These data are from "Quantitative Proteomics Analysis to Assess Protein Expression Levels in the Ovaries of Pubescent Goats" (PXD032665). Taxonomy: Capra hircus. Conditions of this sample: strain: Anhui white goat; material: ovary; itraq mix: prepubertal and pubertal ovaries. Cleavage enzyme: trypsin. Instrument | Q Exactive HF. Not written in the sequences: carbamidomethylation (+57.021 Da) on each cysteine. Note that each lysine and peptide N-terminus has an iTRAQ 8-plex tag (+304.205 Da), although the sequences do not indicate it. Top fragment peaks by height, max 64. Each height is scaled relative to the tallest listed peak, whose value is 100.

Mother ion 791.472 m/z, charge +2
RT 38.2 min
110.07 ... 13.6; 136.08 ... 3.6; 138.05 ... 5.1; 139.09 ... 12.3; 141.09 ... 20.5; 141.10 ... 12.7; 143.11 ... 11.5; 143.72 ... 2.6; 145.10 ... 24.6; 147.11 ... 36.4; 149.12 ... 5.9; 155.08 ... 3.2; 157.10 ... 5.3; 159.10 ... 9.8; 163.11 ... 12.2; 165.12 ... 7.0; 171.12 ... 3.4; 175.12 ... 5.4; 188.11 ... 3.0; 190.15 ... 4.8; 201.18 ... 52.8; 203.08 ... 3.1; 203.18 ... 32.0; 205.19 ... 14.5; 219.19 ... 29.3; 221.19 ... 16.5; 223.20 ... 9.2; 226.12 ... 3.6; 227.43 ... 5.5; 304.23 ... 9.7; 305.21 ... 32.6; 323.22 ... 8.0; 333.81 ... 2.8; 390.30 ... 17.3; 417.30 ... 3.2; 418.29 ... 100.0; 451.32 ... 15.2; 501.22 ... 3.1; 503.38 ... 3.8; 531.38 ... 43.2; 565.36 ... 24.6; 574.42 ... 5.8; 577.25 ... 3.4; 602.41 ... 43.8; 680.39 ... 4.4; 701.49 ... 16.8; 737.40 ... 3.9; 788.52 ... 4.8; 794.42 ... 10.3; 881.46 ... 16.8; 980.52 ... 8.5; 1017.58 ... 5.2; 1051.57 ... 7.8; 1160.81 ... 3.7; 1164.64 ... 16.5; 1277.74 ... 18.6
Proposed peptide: ILAVSGGDNK, 99%
Theoretical neutral mass: 1580.9347 Da; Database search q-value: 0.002; Precursor neutral mass: 1580.929 Da
Annotated peaks: 418.29 = b1 | 602.41 = b3 | 531.38 = b2 | 305.21 = tag ion | 565.36 = y2 | 390.30 = a1 | 701.49 = b4 | 881.46 = y6 | 1164.64 = y9 | 451.32 = y1 | 794.42 = y5 | 980.52 = y7 | 1051.57 = y8 | 574.42 = a3 | 1017.58 = b8 | 788.52 = b5 | 680.39 = y3 | 737.40 = y4 | 503.38 = a2